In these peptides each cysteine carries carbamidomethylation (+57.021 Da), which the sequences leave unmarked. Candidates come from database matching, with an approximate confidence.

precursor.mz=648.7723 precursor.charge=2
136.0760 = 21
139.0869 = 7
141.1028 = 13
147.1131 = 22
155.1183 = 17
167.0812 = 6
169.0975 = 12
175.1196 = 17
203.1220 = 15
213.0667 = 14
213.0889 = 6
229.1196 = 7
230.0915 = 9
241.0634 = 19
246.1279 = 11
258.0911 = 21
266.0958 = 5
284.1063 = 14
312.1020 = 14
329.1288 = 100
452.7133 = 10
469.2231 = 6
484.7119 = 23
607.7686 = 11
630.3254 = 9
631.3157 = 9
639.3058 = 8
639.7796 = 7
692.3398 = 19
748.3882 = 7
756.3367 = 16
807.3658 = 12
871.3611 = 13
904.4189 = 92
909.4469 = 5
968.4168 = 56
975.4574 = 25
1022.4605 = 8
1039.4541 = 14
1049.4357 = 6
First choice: CPAPDSAEFM[Oxidation]R
Match probability: 99%
Molecular formula: C53H81N15O19S2
Mass error: +2.0 ppm
Matched intensity: 60%
Backbone bonds with an ion: 6 of 10
Measured neutral mass: 1295.530 Da
Fragment annotation: 329.1288: b3 | 904.4189: y8-CH4SO | 968.4168: y8 | 975.4574: y9-CH4SO | 484.7119: y8 2+ | 258.0911: b2 | 692.3398: y6-CH4SO | 175.1196: y1 | 756.3367: y6 | 1039.4541: y9 | 871.3611: y7 | 807.3658: y7-CH4SO | 452.7133: y8-CH4SO 2+ | 469.2231: y3

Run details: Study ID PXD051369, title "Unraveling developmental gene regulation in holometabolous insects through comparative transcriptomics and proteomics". Organism of origin: Bombyx mori. Sample details: material: whole animal; time: pupa, day 3 post-pupation; stage: pupa. The protein sample was treated with trypsin for digestion. Acquired on Orbitrap Exploris 480 with HCD.